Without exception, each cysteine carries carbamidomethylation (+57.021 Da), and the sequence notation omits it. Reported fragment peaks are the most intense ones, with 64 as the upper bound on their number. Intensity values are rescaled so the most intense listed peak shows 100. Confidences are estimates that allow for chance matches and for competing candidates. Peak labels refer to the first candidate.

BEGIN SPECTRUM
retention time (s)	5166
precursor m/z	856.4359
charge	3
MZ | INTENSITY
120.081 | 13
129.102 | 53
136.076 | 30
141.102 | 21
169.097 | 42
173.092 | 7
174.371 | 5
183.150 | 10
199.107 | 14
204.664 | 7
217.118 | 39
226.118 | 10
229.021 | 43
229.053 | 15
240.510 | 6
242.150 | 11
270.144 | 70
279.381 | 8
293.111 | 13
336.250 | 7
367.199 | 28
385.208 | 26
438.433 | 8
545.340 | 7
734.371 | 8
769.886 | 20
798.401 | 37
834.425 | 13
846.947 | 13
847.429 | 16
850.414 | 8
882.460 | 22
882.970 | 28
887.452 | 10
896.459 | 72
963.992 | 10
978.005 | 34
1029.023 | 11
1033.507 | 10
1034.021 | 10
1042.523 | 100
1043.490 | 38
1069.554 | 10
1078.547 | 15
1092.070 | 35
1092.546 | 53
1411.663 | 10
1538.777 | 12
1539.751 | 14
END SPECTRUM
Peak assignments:
* 120.081 = immonium F
* 136.076 = immonium Y
* 141.102 = int(PA-CO)
* 169.097 = int(PA)
* 173.092 = int(AT)
* 199.107 = y2-H2O
* 217.118 = y2
* 242.150 = int(LQ)
* 270.144 = y3-H2O
* 293.111 = int(YE)
* 367.199 = y4-H2O
* 385.208 = y4
* 545.340 = b5
* 769.886 = b14++
* 798.401 = b15++
* 887.452 = b17-H2O++
* 896.459 = b17++
* 978.005 = b18++
* 1033.507 = b19-H2O++
* 1034.021 = b19-NH3++
* 1042.523 = b19++
* 1092.070 = b20++
* 1538.777 = b14
Top hit: KVFGLQGVSRGMYDGPVYEVPATP
How sure: 90%
Could also be: none
Modified residues: none | Molecular formula: C117H179N29O34S | Intensity explained: 60% | Measured neutral mass: 2566.286 Da | Order not fixed by the main ion series: K1-L5, Q6-D14, P16-V17, P21-A22, T23-P24

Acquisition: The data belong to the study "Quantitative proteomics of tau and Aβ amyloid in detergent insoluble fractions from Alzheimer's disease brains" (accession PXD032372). Source species: Homo sapiens. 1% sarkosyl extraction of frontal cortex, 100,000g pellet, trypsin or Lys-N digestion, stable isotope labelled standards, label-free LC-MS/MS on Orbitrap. Sample conditions: material: frontal cortex; clinical group: Alzheimer's disease. Cleavage enzyme: Lys-N. Recorded with HCD fragmentation (instrument: Orbitrap Eclipse).